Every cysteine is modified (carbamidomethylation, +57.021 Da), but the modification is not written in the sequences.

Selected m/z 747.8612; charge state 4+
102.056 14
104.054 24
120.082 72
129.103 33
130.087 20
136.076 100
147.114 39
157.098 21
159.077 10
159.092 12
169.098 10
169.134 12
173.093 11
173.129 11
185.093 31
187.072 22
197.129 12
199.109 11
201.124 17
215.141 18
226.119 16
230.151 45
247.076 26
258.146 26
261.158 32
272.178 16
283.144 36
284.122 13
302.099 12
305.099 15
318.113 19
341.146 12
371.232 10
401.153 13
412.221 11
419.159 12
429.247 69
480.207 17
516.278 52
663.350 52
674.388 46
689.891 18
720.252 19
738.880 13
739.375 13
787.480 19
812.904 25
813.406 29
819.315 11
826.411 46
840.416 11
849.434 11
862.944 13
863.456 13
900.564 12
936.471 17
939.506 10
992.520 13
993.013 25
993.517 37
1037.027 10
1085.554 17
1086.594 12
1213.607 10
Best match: MDATAN[+0.9840]DVPSPYEVRGFPTIYFSPANK, probability 0.99
Modified residues: deamidation on N6 | Bond coverage: 15 of 26 | Residues the ladder does not order: M1-D2, A5-D7, P11-Y12, E13-T19, P24-A25
Peak labels: y1 147.114, y2 261.158, y4 429.247, y5 516.278, y6 663.350, y7 826.411, y8 939.506, y15^2+ 863.456, y17^2+ 993.517, y18^2+ 1037.027, y19^2+ 1085.554, b2 247.076, b3 318.113, b4 419.159, b7 720.252, b8 819.315, y1-H2O 129.103, y1-NH3 130.087, y4-NH3 412.221, y16-NH3^2+ 936.471, b4-H2O 401.153, int. PS-CO 157.098, int. DA-CO 159.077, int. PA 169.098, int. VP-CO 169.134, int. AT 173.093, int. PS 185.093, int. DA 187.072, int. VP 197.129, int. PT 199.109, int. TI 215.141, int. AN[+0.9840]D 302.099, E immonium 102.056, M immonium 104.054, F immonium 120.082, Y immonium 136.076

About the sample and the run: The sample analysed here came from Homo sapiens. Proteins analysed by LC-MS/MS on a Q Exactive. Experimental condition: method: Q Exactive, LC-MS/MS. The proteins underwent trypsin digestion. Fragmentation method: HCD.